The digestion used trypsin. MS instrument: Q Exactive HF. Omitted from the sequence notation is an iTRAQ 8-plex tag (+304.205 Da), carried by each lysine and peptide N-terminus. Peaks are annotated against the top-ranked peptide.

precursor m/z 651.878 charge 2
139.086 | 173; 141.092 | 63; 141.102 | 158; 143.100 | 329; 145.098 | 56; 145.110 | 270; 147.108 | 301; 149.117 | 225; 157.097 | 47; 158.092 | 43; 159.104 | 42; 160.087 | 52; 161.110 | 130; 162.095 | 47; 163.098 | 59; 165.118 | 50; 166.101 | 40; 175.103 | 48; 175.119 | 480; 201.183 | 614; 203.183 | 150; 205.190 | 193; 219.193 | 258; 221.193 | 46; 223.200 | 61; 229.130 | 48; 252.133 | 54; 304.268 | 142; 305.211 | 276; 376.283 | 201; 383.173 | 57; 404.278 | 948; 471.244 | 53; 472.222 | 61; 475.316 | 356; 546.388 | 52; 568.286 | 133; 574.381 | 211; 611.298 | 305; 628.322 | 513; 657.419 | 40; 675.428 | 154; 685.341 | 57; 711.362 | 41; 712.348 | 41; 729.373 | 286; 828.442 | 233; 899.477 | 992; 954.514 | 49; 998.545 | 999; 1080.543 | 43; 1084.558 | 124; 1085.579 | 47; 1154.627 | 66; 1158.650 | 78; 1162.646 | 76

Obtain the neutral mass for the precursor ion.
1301.741 Da; that is (m/z − 1.00728) times 2.

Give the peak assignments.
[(175.119, "y1 +R"), (628.322, "y6"), (729.373, "y7 +T"), (828.442, "y8 +V"), (899.477, "y9 +A"), (404.278, "b1 +V"), (475.316, "b2 +A"), (574.381, "b3 +V"), (675.428, "b4 +T"), (158.092, "y1-NH3"), (229.130, "y2-NH3"), (611.298, "y6-NH3"), (711.362, "y7-H2O"), (712.348, "y7-NH3"), (657.419, "b4-H2O"), (376.283, "a1"), (546.388, "a3"), (252.133, "int. PPG"), (383.173, "int. PPGM"), (305.211, "cleaved tag")]

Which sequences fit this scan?
VAVTPPGMAR
How sure: 99%

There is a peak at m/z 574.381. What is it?
The ion observed at m/z 574.381 is b3. It represents the first 3 residues (VAV), charge 1+.

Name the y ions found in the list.
y1, y6, y7, y8 and y9.

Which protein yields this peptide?
NADH-ubiquinone oxidoreductase 75 kDa subunit, mitochondrial (A0A3Q1FM77), residues 619 to 628; the same sequence is also encoded elsewhere (other genes: 1).